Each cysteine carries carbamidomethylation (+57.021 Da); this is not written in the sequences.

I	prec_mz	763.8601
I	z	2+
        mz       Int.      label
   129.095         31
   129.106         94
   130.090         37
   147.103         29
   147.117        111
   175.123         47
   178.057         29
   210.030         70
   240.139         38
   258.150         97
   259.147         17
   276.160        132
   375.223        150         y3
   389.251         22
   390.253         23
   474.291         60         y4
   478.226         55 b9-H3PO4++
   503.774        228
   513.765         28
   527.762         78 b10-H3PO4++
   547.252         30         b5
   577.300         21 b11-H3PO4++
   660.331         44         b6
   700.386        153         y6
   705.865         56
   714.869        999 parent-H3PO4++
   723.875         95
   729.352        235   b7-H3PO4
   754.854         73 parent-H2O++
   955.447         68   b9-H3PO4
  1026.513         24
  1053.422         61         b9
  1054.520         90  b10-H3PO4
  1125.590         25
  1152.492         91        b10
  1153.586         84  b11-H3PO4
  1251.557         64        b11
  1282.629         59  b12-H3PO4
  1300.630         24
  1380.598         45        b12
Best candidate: RSSSELS[Phospho]PEVVEK, confident, 99%
Modifications: phosphorylation on S7
Molecular formula: C60H104N17O27P
Calculated monoisotopic mass: 1525.7025 Da
Matched intensity: 66%
Cleavages seen: 7 of 12
Protein: Serine/arginine repetitive matrix protein 2 (Srrm2, Q8BTI8)
Neutral mass: 1525.706 Da
Residues whose order the peaks leave open: R1-E5, P8-E9

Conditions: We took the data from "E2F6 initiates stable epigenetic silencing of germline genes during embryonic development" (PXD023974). The sample was obtained from Mus musculus. Sample conditions: strain: E14TG2a embryonic stem cells; material: nuclear extract; genotype: control (no tagged E2F6); treatment: anti-HA immunoprecipitation. The experiment used Q Exactive Plus as its mass spectrometer.